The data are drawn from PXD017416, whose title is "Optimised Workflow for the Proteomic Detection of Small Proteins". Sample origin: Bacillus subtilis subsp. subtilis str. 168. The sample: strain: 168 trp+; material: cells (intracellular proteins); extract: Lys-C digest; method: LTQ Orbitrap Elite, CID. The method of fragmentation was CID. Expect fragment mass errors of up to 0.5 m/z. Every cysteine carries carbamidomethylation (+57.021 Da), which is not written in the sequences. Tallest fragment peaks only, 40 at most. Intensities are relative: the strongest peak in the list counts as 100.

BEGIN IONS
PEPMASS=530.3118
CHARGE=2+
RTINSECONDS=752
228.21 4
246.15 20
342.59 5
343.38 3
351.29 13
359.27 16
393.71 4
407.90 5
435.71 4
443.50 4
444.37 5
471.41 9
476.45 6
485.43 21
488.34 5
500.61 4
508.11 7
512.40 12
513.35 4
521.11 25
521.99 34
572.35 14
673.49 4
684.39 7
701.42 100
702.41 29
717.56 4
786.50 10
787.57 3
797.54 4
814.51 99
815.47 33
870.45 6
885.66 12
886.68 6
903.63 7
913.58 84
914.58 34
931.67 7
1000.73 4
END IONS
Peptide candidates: {"RSVTQEIVK": 0.99}
Modifications: none
Error: +0.6 ppm
Cleavages seen: 7 of 8
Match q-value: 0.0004
Protein match: Malate dehydrogenase (mdh, P49814)
Residues: 105-113
Organism: Bacillus subtilis
Neutral mass: 1058.609 Da
Order not fixed by the main ion series: S2-V3
Assignments: 246.15 y2 | 488.34 y4 | 717.56 y6 | 903.63 y8 | 444.37 b4 | 572.35 b5 | 701.42 b6 | 351.29 b6++ | 814.51 b7 | 913.58 b8 | 228.21 y2-H2O | 471.41 y4-NH3 | 684.39 b6-NH3 | 797.54 b7-NH3 | 673.49 a6 | 786.50 a7 | 359.27 y3 or y6++ | 885.66 y8-H2O or a8 | 521.11 precursor-H2O++ | 702.41 b6 iso1 | 815.47 b7 iso1 | 914.58 b8 iso1